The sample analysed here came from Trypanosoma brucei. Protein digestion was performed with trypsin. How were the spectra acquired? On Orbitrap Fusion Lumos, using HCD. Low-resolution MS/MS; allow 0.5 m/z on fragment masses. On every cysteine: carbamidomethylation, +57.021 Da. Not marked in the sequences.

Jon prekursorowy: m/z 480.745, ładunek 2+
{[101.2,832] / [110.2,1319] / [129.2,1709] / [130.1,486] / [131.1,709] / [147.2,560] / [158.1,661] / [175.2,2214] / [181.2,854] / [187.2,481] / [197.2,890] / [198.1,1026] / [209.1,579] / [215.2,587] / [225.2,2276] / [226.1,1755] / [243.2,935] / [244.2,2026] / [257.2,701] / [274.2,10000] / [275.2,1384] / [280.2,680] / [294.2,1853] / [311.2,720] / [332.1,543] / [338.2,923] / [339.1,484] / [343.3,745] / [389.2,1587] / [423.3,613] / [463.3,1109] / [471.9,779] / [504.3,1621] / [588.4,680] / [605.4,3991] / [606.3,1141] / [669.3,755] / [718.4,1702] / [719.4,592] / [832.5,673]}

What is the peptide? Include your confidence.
{"QNITDDVR": "99%"}

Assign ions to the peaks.
101.2 (a1); 158.1 (y1-NH3); 175.2 (y1); 215.2 (a2); 225.2 (b2-H2O); 243.2 (b2); 257.2 (y2-NH3); 274.2 (y2); 294.2 (y5-H2O²⁺); 338.2 (b3-H2O); 389.2 (y3); 471.9 (precursor-H2O²⁺); 504.3 (y4); 588.4 (y5-NH3); 605.4 (y5); 606.3 (y5 M+1); 669.3 (b6-H2O); 718.4 (y6); 719.4 (y6 M+1); 832.5 (y7)

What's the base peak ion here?
Peak at m/z 274.2, assigned y2: the last 2 residues (VR), charge 1+.

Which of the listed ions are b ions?
b2.

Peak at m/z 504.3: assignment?
Peak at m/z 504.3, assigned y4: the last 4 residues (DDVR), charge 1+.